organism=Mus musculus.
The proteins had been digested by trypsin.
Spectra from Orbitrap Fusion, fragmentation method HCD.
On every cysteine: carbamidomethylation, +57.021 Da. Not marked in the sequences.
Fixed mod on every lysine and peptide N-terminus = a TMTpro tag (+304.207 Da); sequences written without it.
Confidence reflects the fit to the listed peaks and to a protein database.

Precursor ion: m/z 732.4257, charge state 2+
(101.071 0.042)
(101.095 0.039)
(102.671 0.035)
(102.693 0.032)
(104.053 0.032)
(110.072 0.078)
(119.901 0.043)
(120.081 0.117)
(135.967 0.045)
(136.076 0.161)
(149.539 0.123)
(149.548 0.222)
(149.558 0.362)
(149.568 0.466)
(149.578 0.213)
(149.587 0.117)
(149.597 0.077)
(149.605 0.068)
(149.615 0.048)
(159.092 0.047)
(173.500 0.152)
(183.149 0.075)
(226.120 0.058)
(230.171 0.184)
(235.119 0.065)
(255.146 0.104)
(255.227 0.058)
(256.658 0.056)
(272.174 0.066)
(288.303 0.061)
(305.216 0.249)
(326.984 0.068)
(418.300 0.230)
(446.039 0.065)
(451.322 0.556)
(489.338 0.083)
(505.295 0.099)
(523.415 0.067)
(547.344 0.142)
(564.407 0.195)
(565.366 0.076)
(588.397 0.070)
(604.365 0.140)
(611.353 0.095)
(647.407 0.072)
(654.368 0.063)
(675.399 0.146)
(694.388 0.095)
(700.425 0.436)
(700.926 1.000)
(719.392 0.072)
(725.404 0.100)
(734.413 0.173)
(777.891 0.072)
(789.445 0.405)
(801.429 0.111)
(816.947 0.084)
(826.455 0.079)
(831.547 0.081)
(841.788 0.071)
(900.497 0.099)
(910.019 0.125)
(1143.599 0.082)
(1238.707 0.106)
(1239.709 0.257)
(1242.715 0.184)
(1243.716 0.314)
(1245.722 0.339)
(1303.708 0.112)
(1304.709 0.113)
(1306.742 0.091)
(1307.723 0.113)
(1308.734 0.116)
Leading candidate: IQENSHK (fairly high)
Modified residues: only the fixed ones
Elemental formula: C51[13C]14H108N14[15N]4O19
Theoretical neutral mass: 1462.8389 Da
Share of listed intensity explained: 18%
Backbone bonds with an ion: 4 of 6
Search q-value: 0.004
Measured neutral mass: 1462.837 Da
What each peak is: [(101.07, "imm Q"), (110.07, "imm H"), (305.22, "cleaved tag"), (418.30, "b1"), (451.32, "y1"), (647.41, "a3"), (675.40, "b3"), (789.45, "b4"), (900.50, "y5-H2O")]